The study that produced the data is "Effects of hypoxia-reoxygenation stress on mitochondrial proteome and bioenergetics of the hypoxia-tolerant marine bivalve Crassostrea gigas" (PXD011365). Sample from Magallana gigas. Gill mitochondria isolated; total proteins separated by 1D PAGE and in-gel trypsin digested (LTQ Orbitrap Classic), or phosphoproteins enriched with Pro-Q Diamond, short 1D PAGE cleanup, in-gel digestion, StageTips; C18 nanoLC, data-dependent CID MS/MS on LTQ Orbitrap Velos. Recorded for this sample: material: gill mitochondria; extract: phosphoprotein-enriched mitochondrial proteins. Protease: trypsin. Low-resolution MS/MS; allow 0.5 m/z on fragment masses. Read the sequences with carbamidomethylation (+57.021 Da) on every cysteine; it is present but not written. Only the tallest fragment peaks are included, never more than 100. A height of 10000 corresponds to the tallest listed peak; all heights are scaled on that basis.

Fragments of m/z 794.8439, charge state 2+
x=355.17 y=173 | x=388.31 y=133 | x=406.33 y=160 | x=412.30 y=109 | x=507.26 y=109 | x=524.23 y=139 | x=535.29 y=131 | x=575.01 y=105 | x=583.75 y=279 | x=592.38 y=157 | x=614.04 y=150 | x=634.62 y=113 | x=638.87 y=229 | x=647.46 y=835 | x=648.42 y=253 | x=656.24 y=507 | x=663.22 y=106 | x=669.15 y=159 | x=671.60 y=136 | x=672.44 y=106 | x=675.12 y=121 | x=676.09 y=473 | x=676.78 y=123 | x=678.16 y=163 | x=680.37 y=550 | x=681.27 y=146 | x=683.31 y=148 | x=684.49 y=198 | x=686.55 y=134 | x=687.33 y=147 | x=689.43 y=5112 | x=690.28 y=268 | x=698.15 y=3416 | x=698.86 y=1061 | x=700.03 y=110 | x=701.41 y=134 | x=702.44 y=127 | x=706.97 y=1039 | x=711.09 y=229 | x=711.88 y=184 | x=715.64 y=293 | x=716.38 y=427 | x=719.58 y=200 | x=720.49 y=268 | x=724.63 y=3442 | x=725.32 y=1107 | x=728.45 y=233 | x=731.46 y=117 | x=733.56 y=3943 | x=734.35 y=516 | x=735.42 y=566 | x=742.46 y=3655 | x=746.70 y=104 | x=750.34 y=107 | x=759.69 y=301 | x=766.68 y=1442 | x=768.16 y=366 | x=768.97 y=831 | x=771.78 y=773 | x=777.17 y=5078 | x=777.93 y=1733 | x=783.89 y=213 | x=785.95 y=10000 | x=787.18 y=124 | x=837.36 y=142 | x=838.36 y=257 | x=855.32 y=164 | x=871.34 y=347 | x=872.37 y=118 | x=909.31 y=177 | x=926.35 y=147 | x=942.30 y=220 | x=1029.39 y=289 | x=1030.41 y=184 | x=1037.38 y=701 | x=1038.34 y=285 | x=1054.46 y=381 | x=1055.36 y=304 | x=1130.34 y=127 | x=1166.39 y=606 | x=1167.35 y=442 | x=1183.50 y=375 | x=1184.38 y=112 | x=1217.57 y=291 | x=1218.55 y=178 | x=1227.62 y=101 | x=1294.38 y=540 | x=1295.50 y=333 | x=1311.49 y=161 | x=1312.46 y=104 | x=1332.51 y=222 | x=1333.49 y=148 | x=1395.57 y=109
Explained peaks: 871.34 [y8]; 942.30 [y9 +A]; 1029.39 [y10 +S]; 1217.57 [y12 +ST]; 1332.51 [y13 +D]; 647.46 [b6]; 1054.46 [b10]; 1183.50 [b11 +E]; 706.97 [b13++ +QT]; 742.46 [b14++ +A]; 716.38 [y7-H2O]; 838.36 [b8-NH3]; 1037.38 [b10-NH3]; 1166.39 [b11-NH3]; 1294.38 [b12-NH3]; 785.95 [prec-H2O++]; 648.42 [b6 isotope]; 872.37 [y8 isotope]; 1030.41 [y10 isotope]; 1038.34 [b10-NH3 isotope]; 1055.36 [b10 isotope]; 1167.35 [b11-NH3 isotope]; 1184.38 [b11 isotope]; 1218.55 [y12 isotope]; 1295.50 [b12-NH3 isotope]; 1333.49 [y13 isotope]
Call: QQDSTSAHAQEQTAS
Estimated confidence: almost certain
Also possible: -
Modifications: none | Elemental formula: C61H97N21O29 | Theoretical neutral mass: 1587.6761 Da | Cleavages seen: 9 of 14 | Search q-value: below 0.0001 | Precursor neutral mass: 1587.673 Da | Residues whose order the peaks leave open: S4-T5, H8-Q10, Q12-T13